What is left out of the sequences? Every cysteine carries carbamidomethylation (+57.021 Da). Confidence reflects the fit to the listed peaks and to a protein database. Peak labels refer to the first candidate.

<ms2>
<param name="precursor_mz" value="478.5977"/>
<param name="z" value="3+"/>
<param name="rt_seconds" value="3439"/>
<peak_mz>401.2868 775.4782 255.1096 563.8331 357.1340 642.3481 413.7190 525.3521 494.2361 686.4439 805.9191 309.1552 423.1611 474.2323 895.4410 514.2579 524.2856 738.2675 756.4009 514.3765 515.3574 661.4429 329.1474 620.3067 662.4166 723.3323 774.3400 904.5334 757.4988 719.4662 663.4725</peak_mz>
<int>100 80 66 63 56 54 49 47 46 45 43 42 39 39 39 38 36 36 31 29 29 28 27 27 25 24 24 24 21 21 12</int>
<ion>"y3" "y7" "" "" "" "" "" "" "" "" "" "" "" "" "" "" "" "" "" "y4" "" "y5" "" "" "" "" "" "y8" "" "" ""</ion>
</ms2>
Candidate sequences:
#1 EGNTKEGGFLLLR - 90%
Formula: C63H104N18O20
Monoisotopic mass: 1432.7674 Da
Explained intensity: 21%
Bonds covered: 5 of 12
Neutral mass: 1432.771 Da
Residues whose order the peaks leave open: E1-K5, L11-R13

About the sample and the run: Sample from Flavobacterium johnsoniae. Proteins were digested with trypsin. Acquired on timsTOF Pro.